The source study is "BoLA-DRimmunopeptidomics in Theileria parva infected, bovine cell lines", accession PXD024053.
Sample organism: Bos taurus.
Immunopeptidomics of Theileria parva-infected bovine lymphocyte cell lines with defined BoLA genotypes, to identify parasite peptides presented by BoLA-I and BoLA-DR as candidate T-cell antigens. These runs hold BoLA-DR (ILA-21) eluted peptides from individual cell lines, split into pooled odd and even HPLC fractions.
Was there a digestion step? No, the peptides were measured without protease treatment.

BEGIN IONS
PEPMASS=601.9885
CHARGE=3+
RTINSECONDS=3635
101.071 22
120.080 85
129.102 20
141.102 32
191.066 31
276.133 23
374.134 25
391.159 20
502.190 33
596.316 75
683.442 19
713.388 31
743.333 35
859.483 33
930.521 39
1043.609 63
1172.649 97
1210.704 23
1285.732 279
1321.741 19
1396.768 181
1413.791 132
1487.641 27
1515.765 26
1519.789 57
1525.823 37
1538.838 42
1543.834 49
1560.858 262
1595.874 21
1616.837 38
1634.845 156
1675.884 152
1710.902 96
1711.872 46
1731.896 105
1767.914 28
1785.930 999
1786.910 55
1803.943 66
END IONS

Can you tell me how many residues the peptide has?
Peptide length = 16 residues.

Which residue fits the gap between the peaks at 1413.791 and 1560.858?
The spacing of 147.067 matches phenylalanine (F), whose residue mass is 147.068.

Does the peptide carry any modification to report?
No modification to report.

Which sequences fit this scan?
1. QDFQLEIAKKIEIGDG, 0.99

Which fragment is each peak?
y2 191.066
y8 859.483
y9 930.521
y10 1043.609
y11 1172.649
y12 1285.732
y13 1413.791
y14 1560.858
y15 1675.884
b3 391.159
y7-H2O 713.388
y13-NH3 1396.768
y14-NH3 1543.834
b3-NH3 374.134
b4-NH3 502.190
b6-H2O 743.333
b14-H2O 1595.874
b15-H2O 1710.902
b15-NH3 1711.872
a1 101.071
precursor-NH3+++ 596.316
precursor 1803.943
int. FQ 276.133
F immonium 120.080